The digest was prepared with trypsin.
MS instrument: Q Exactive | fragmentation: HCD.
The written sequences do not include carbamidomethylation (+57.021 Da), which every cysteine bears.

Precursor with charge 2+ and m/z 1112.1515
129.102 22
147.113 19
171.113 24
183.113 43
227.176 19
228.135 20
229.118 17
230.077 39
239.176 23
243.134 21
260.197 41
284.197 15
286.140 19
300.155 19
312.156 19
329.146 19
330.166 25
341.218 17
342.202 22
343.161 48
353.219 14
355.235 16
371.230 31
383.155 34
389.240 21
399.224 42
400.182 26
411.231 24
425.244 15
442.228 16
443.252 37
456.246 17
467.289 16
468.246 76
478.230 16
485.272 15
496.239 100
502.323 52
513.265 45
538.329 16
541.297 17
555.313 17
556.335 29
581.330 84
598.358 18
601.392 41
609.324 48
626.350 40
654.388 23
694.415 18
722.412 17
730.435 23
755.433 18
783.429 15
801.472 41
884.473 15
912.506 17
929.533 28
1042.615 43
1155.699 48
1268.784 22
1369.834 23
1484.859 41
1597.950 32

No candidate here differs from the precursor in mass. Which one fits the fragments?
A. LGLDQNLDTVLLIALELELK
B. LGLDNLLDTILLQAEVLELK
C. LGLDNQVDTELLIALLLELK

B, sequence LGLDNLLDTILLQAEVLELK. Matched b and y ions: 7 for A, 19 for B and 8 for C.

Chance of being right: 0.99
Explained peaks:
mz,ion
129.102,y(1)-18
147.113,y(1)
171.113,b(2)
227.176,LL internal
228.135,NL internal
229.118,LD internal
230.077,DN internal
243.134,LE internal
260.197,y(2)
284.197,b(3)
286.140,GLD internal
300.155,AEV internal
312.156,LDT-18 internal
329.146,QAE internal
330.166,LDT internal
341.218,NLL internal
342.202,LLD internal
343.161,LDN internal
355.235,LLQ internal
371.230,y(3)-18
389.240,y(3)
399.224,b(4)
400.182,GLDN internal
442.228,LQAE internal
443.252,LLDT internal
456.246,LDNL internal
485.272,a(5)
496.239,b(5)-17
502.323,y(4)
513.265,b(5)
598.358,a(6)
601.392,y(5)
609.324,b(6)-17
626.350,b(6)
722.412,b(7)-17
730.435,y(6)
801.472,y(7)
912.506,y(8)-17
929.533,y(8)
1042.615,y(9)
1155.699,y(10)
1268.784,y(11)
1369.834,y(12)
1484.859,y(13)
1597.950,y(14)